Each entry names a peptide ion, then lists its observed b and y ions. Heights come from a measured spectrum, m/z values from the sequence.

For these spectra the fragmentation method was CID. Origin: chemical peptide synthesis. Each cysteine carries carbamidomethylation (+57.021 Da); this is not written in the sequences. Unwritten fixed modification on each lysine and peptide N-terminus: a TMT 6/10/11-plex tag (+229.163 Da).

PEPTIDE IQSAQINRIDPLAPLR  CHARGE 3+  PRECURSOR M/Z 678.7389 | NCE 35
343.254; 0.040 [b1]
385.256; 0.020 [y3]
456.293; 0.010 [y4]
471.313; 0.030 [b2]
558.345; 0.020 [b3]
570.838; 0.100 [b8^2]
627.380; 0.040 [b9^2]
629.382; 0.030 [b4]
666.430; 0.720 [y6]
684.893; 1.000 [b10^2]
757.441; 0.050 [b5]
781.457; 0.030 [y7]
782.452; 0.030 [y14^2]
789.962; 0.050 [b12^2]
825.480; 0.090 [b13^2]
846.481; 0.050 [y15^2]
870.525; 0.030 [b6]
874.007; 0.010 [b14^2]
894.541; 0.020 [y8]
930.549; 0.080 [b15^2]
984.568; 0.010 [b7]

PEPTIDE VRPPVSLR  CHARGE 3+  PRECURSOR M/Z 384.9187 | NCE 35
175.119; 0.340 [y1]
243.174; 0.538 [b2^2]
286.182; 0.189 [y5^2]
288.203; 0.066 [y2]
291.700; 0.028 [b3^2]
329.239; 0.170 [b1]
334.708; 0.849 [y6^2]
340.226; 0.047 [b4^2]
375.235; 1.000 [y3]
389.760; 0.028 [b5^2]
412.759; 0.047 [y7^2]
433.276; 0.613 [b6^2]
474.303; 0.311 [y4]
485.340; 0.255 [b2]
489.819; 0.943 [b7^2]
571.356; 0.330 [y5]
668.409; 0.311 [y6]
865.546; 0.038 [b6]

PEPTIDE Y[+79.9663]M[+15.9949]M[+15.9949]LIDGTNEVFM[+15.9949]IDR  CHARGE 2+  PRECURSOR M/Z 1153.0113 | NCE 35
403.230; 0.010 [y3]
473.200; 0.050 [b1]
550.265; 0.020 [y4]
620.235; 0.020 [b2]
697.334; 0.070 [y5]
767.271; 0.020 [b3]
796.402; 0.060 [y6]
843.397; 0.010 [y14^2]
880.355; 0.040 [b4]
925.445; 0.030 [y7]
993.439; 0.130 [b5]
1039.488; 0.220 [y8]
1108.466; 0.820 [b6]
1140.535; 0.010 [y9]
1165.487; 0.010 [b7]
1197.557; 1.000 [y10]
1312.584; 0.120 [y11]
1380.578; 0.020 [b9]
1425.668; 0.050 [y12]
1509.620; 0.040 [b10]
1538.752; 0.020 [y13]
1608.689; 0.060 [b11]
1755.757; 0.030 [b12]
1832.823; 0.010 [y15]
1902.793; 0.010 [b13]